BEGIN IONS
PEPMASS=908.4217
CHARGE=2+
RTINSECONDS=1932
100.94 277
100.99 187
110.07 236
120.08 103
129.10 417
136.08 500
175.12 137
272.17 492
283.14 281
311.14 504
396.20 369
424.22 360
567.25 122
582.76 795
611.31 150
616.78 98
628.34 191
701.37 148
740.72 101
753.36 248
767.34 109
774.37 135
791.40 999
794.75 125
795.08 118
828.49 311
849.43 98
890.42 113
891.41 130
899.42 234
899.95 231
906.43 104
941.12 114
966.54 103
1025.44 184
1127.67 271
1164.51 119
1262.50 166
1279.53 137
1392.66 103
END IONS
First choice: FYLLDEEDYPCRPR
Certainty: 99%
Modified residues: none
Precursor error: -0.5 ppm
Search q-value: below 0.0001
Species: Akkermansia muciniphila
Stretches of unproven order: F1-Y2, P10-R12
Matched peaks: 120.08 [immonium F]; 136.08 [immonium Y]; 175.12 [y1]; 272.17 [y2]; 283.14 [a2]; 311.14 [b2]; 424.22 [b3]; 582.76 [y9²⁺]; 611.31 [y5-NH3]; 628.34 [y5]; 753.36 [y12²⁺]; 774.37 [y6-NH3]; 791.40 [y6]; 906.43 [y7]; 1025.44 [b8]; 1164.51 [y9]; 1262.50 [y10-NH3]; 1279.53 [y10]

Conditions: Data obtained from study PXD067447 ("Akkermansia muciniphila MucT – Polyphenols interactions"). The biological material was derived from Akkermansia muciniphila ATCC BAA-835. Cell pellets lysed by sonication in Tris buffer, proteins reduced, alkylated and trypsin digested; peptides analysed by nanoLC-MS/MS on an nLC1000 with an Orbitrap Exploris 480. Sample conditions: strain: MucT (ATCC BAA-835); material: cells; medium: basal medium; treatment: vehicle control; time: 12 h. Protease: trypsin. Tandem mass spectra were obtained on Orbitrap Exploris 480 by means of HCD fragmentation.